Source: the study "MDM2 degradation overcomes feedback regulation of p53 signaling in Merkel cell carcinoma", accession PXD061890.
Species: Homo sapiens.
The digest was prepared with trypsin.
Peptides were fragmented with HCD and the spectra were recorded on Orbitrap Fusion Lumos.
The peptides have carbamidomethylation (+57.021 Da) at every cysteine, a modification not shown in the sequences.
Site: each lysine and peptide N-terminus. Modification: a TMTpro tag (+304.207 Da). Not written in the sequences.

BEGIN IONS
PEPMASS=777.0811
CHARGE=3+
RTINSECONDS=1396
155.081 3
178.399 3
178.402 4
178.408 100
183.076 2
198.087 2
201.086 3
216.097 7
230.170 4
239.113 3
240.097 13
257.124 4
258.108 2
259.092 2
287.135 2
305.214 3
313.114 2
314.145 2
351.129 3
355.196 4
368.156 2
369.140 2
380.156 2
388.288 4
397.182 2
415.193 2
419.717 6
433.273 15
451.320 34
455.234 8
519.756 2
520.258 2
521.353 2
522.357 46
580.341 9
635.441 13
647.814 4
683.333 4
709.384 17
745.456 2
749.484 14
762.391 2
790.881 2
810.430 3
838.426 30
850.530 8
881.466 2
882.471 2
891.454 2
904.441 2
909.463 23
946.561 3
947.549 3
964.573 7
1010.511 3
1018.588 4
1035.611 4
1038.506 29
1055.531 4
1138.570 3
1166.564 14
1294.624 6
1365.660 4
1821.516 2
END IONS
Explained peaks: y1 +K 451.320, y2 +A 522.357, y3 +L 635.441, y4 +N 749.484, y5 +T 850.530, y6 +N 964.573, y7 +A 1035.611, b1 +Q 433.273, b2 +F 580.341, b3 +E 709.384, b4 +E 838.426, b5 +A 909.463, b6 +E 1038.506, b7 +Q 1166.564, b8 +Q 1294.624, b9 +A 1365.660, y6-H2O 946.561, y6-NH3 947.549, y7-NH3 1018.588, b5-H2O 891.454, a4 810.430, a5 881.466, a6 1010.511, a7 1138.570, internal EA-H2O 183.076, internal NT-H2O 198.087, internal EA 201.086, internal NT 216.097, internal EQ-H2O 240.097, internal QQ 257.124, internal EQ 258.108, internal EE 259.092, internal ANT 287.135, internal QAN 314.145, internal QANT 415.193, intact tag 305.214, a5 iso1 882.471
Shortlist:
- QFEEAEQQANTNLAK [very high, 99%]
Modified residues: only the fixed ones | Matched intensity: 66% | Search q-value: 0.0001 | Order not shown by the fragments: none